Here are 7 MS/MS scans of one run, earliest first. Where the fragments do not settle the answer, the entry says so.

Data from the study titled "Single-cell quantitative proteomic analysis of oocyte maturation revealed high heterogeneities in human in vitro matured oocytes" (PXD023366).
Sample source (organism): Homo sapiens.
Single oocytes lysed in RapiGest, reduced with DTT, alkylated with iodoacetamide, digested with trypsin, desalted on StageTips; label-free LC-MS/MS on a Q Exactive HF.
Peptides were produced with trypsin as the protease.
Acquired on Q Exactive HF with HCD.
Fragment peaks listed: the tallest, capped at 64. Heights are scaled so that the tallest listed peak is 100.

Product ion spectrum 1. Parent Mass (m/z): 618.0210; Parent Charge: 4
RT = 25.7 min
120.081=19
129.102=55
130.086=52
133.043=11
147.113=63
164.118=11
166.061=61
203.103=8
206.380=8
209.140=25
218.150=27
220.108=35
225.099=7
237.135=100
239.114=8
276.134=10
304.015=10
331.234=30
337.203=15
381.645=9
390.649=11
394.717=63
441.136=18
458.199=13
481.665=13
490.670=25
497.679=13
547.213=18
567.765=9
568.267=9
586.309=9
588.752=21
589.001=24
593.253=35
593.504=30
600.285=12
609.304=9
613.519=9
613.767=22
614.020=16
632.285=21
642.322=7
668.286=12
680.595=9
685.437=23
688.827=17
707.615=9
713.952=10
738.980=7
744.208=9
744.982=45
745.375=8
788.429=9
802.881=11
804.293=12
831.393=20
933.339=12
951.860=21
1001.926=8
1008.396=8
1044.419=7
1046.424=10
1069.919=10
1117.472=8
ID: YVHPLTEEAIEEMERDGLER and an iron(III) ion in place of three protons (+52.911 Da), position not fixed by the fragments
P(correct): 40%
Measured neutral mass: 2468.055 Da
Peak assignments:
120.081=19 = n/a
129.102=55 = n/a
130.086=52 = n/a
133.043=11 = n/a
147.113=63 = n/a
164.118=11 = n/a
166.061=61 = n/a
203.103=8 = n/a
206.380=8 = n/a
209.140=25 = n/a
218.150=27 = n/a
220.108=35 = n/a
225.099=7 = n/a
237.135=100 = n/a
239.114=8 = n/a
276.134=10 = n/a
304.015=10 = n/a
331.234=30 = n/a
337.203=15 = n/a
381.645=9 = n/a
390.649=11 = n/a
394.717=63 = n/a
441.136=18 = n/a
458.199=13 = n/a
481.665=13 = n/a
490.670=25 = n/a
497.679=13 = n/a
547.213=18 = b9++
567.765=9 = y9++
568.267=9 = y9++ M+1
586.309=9 = n/a
588.752=21 = n/a
589.001=24 = n/a
593.253=35 = n/a
593.504=30 = n/a
600.285=12 = n/a
609.304=9 = n/a
613.519=9 = parent-H2O++++
613.767=22 = parent-NH3++++
614.020=16 = parent-NH3++++ M+1
632.285=21 = y10++
642.322=7 = n/a
668.286=12 = n/a
680.595=9 = n/a
685.437=23 = n/a
688.827=17 = y11++
707.615=9 = n/a
713.952=10 = n/a
738.980=7 = n/a
744.208=9 = n/a
744.982=45 = n/a
745.375=8 = n/a
788.429=9 = n/a
802.881=11 = n/a
804.293=12 = n/a
831.393=20 = n/a
933.339=12 = n/a
951.860=21 = n/a
1001.926=8 = n/a
1008.396=8 = n/a
1044.419=7 = n/a
1046.424=10 = n/a
1069.919=10 = n/a
1117.472=8 = n/a

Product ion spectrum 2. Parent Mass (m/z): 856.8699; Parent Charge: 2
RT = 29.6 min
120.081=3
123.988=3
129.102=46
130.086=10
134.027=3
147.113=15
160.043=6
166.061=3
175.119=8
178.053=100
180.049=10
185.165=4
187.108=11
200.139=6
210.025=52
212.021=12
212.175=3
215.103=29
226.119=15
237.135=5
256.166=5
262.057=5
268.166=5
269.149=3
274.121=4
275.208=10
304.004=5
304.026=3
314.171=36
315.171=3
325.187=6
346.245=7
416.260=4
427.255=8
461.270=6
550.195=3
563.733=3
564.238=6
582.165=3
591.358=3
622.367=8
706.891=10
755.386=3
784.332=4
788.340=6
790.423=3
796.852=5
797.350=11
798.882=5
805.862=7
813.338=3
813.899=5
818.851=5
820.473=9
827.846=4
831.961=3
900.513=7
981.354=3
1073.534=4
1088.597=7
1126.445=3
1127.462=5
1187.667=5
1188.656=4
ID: DVVIC[+57.0215]PDASLEDAKK with an iron(III) ion in place of three protons (+52.911 Da) (unlocalised)
P(correct): 90%
Measured neutral mass: 1711.725 Da
Peak assignments:
120.081=3 = n/a
123.988=3 = n/a
129.102=46 = y1-H2O
130.086=10 = y1-NH3
134.027=3 = n/a
147.113=15 = y1
160.043=6 = n/a
166.061=3 = n/a
175.119=8 = n/a
178.053=100 = n/a
180.049=10 = n/a
185.165=4 = n/a
187.108=11 = a2
200.139=6 = n/a
210.025=52 = n/a
212.021=12 = n/a
212.175=3 = n/a
215.103=29 = b2
226.119=15 = n/a
237.135=5 = n/a
256.166=5 = n/a
262.057=5 = n/a
268.166=5 = n/a
269.149=3 = n/a
274.121=4 = n/a
275.208=10 = y2
304.004=5 = n/a
304.026=3 = n/a
314.171=36 = b3
315.171=3 = n/a
325.187=6 = n/a
346.245=7 = y3
416.260=4 = n/a
427.255=8 = b4
461.270=6 = y4
550.195=3 = n/a
563.733=3 = y10++
564.238=6 = n/a
582.165=3 = n/a
591.358=3 = n/a
622.367=8 = n/a
706.891=10 = n/a
755.386=3 = n/a
784.332=4 = n/a
788.340=6 = n/a
790.423=3 = y7
796.852=5 = n/a
797.350=11 = n/a
798.882=5 = n/a
805.862=7 = n/a
813.338=3 = n/a
813.899=5 = n/a
818.851=5 = n/a
820.473=9 = n/a
827.846=4 = n/a
831.961=3 = n/a
900.513=7 = n/a
981.354=3 = n/a
1073.534=4 = n/a
1088.597=7 = n/a
1126.445=3 = n/a
1127.462=5 = n/a
1187.667=5 = n/a
1188.656=4 = n/a

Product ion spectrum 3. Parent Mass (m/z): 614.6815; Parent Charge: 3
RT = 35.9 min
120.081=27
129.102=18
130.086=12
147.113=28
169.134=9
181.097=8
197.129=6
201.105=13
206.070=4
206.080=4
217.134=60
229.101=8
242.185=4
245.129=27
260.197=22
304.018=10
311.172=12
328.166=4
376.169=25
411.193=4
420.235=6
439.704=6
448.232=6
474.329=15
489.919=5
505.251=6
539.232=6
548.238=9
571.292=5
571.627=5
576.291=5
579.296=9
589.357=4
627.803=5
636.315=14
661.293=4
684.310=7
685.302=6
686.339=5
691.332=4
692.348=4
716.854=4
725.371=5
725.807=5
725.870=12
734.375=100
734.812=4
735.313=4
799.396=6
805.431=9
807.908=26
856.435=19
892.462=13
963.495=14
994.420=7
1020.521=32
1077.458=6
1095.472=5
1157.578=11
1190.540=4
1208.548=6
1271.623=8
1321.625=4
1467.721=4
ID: not identified
Measured neutral mass: 1841.023 Da

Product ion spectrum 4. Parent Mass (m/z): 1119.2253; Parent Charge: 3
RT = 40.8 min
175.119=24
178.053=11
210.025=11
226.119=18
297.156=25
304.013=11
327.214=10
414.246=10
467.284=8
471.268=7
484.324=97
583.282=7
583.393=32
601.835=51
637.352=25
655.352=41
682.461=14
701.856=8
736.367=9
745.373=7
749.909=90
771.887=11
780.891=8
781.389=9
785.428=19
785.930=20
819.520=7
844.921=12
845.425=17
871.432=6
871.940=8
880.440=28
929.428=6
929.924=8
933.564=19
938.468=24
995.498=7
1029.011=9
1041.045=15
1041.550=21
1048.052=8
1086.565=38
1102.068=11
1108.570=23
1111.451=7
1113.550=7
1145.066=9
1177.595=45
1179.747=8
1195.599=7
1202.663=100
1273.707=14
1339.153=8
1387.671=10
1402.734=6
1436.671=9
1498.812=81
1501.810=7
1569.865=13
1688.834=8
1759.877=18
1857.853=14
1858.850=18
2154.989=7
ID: RVASGPSPGEGIS[+79.9663]PQSAQAPQAPGDNHVVPVLR
P(correct): 98%
PTMs: phosphorylation on S13; Theoretical neutral mass: 3354.6470 Da; Bond coverage: 18 of 32; Measured neutral mass: 3354.654 Da
Peak assignments:
175.119=24 = y1
178.053=11 = n/a
210.025=11 = n/a
226.119=18 = PQ internal
297.156=25 = QAP internal
304.013=11 = n/a
327.214=10 = b3
414.246=10 = b4
467.284=8 = y8++
471.268=7 = b5
484.324=97 = y4
583.282=7 = PQSAQA internal
583.393=32 = y5
601.835=51 = y11++
637.352=25 = y12++
655.352=41 = b7
682.461=14 = y6
701.856=8 = b15-H3PO4++
736.367=9 = n/a
745.373=7 = b16-H3PO4++
749.909=90 = y14++
771.887=11 = n/a
780.891=8 = b17-H3PO4++
781.389=9 = b17-H3PO4++ M+1
785.428=19 = y15++
785.930=20 = y15++ M+1
819.520=7 = y7
844.921=12 = b18-H3PO4++
845.425=17 = b18-H3PO4++ M+1
871.432=6 = n/a
871.940=8 = n/a
880.440=28 = b19-H3PO4++
929.428=6 = b19++
929.924=8 = b19++ M+1
933.564=19 = y8
938.468=24 = b10
995.498=7 = b11
1029.011=9 = n/a
1041.045=15 = y20++
1041.550=21 = y20++ M+1
1048.052=8 = n/a
1086.565=38 = parent-H3PO4+++
1102.068=11 = n/a
1108.570=23 = b12
1111.451=7 = n/a
1113.550=7 = parent-NH3+++
1145.066=9 = n/a
1177.595=45 = b13-H3PO4
1179.747=8 = n/a
1195.599=7 = n/a
1202.663=100 = y11
1273.707=14 = y12
1339.153=8 = n/a
1387.671=10 = n/a
1402.734=6 = n/a
1436.671=9 = b29++
1498.812=81 = y14
1501.810=7 = n/a
1569.865=13 = n/a
1688.834=8 = b18-H3PO4
1759.877=18 = b19-H3PO4
1857.853=14 = b19
1858.850=18 = b19 M+1
2154.989=7 = n/a

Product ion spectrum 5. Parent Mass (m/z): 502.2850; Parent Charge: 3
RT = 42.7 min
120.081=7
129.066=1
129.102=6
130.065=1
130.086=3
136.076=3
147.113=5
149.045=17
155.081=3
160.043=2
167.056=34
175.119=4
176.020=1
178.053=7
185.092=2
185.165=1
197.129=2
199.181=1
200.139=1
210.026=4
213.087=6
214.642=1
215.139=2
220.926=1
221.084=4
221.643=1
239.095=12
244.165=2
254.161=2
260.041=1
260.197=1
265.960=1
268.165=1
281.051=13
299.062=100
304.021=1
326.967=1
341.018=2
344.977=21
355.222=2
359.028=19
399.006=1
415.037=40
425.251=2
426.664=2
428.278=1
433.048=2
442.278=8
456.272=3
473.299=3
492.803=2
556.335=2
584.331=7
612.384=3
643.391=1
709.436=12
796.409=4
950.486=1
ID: RWLQPDPGLPGLR
P(correct): 90%
PTMs: none; Theoretical neutral mass: 1503.8310 Da; Bond coverage: 7 of 12; Measured neutral mass: 1503.833 Da
Peak assignments:
120.081=7 = n/a
129.066=1 = n/a
129.102=6 = n/a
130.065=1 = n/a
130.086=3 = n/a
136.076=3 = n/a
147.113=5 = n/a
149.045=17 = n/a
155.081=3 = n/a
160.043=2 = n/a
167.056=34 = n/a
175.119=4 = y1
176.020=1 = n/a
178.053=7 = n/a
185.092=2 = n/a
185.165=1 = n/a
197.129=2 = n/a
199.181=1 = n/a
200.139=1 = n/a
210.026=4 = n/a
213.087=6 = n/a
214.642=1 = n/a
215.139=2 = n/a
220.926=1 = n/a
221.084=4 = n/a
221.643=1 = y4++
239.095=12 = n/a
244.165=2 = n/a
254.161=2 = n/a
260.041=1 = n/a
260.197=1 = n/a
265.960=1 = n/a
268.165=1 = n/a
281.051=13 = n/a
299.062=100 = n/a
304.021=1 = n/a
326.967=1 = n/a
341.018=2 = n/a
344.977=21 = n/a
355.222=2 = y7++
359.028=19 = n/a
399.006=1 = n/a
415.037=40 = n/a
425.251=2 = y4-NH3
426.664=2 = n/a
428.278=1 = a3
433.048=2 = n/a
442.278=8 = y4
456.272=3 = b3
473.299=3 = n/a
492.803=2 = n/a
556.335=2 = a4
584.331=7 = b4
612.384=3 = y6
643.391=1 = n/a
709.436=12 = y7
796.409=4 = b6
950.486=1 = b8

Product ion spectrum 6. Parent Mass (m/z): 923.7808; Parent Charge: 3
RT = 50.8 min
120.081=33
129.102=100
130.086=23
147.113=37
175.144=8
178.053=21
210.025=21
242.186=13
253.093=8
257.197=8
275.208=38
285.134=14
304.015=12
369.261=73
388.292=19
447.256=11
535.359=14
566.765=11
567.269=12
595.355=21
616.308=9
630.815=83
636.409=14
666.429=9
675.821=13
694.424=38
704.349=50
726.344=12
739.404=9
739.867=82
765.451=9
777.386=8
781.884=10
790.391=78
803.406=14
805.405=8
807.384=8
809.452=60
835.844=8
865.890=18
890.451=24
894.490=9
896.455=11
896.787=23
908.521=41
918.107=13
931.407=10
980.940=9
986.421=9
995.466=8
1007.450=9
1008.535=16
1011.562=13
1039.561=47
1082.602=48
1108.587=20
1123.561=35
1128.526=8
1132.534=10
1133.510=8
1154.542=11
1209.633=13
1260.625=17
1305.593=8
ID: LVRPEVDVMC[+47.9847]TAFHDNEETFLKK
P(correct): 90%
PTMs: trioxidation on C10; Theoretical neutral mass: 2768.3150 Da; Bond coverage: 19 of 22; Measured neutral mass: 2768.321 Da
Peak assignments:
120.081=33 = immonium F
129.102=100 = y1-H2O
130.086=23 = y1-NH3
147.113=37 = y1
175.144=8 = n/a
178.053=21 = n/a
210.025=21 = n/a
242.186=13 = LK internal
253.093=8 = HD internal
257.197=8 = y2-H2O
275.208=38 = y2
285.134=14 = FH internal
304.015=12 = n/a
369.261=73 = b3
388.292=19 = y3
447.256=11 = n/a
535.359=14 = y4
566.765=11 = n/a
567.269=12 = n/a
595.355=21 = b5
616.308=9 = n/a
630.815=83 = y10++
636.409=14 = y5
666.429=9 = a6
675.821=13 = n/a
694.424=38 = b6
704.349=50 = y11++
726.344=12 = n/a
739.404=9 = n/a
739.867=82 = y12++
765.451=9 = y6
777.386=8 = n/a
781.884=10 = y13-NH3++
790.391=78 = y13++
803.406=14 = n/a
805.405=8 = n/a
807.384=8 = n/a
809.452=60 = b7
835.844=8 = n/a
865.890=18 = y14++
890.451=24 = n/a
894.490=9 = y7
896.455=11 = n/a
896.787=23 = n/a
908.521=41 = b8
918.107=13 = parent-NH3+++
931.407=10 = y15++
980.940=9 = y16++
986.421=9 = n/a
995.466=8 = n/a
1007.450=9 = n/a
1008.535=16 = y8
1011.562=13 = a9
1039.561=47 = b9
1082.602=48 = n/a
1108.587=20 = n/a
1123.561=35 = y9
1128.526=8 = n/a
1132.534=10 = n/a
1133.510=8 = n/a
1154.542=11 = n/a
1209.633=13 = n/a
1260.625=17 = y10
1305.593=8 = n/a

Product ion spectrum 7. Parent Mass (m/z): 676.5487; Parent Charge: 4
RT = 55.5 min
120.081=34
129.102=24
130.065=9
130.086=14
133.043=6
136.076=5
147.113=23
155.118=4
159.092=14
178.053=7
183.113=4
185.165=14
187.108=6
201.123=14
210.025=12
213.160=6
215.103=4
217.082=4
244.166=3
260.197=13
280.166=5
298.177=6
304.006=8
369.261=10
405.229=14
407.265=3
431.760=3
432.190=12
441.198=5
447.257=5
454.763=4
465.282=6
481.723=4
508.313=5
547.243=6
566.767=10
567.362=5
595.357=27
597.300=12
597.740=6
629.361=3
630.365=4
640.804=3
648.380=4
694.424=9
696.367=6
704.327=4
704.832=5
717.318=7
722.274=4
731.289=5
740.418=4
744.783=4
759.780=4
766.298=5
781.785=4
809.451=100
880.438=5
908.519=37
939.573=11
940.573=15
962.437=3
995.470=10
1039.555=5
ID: not identified
Measured neutral mass: 2702.166 Da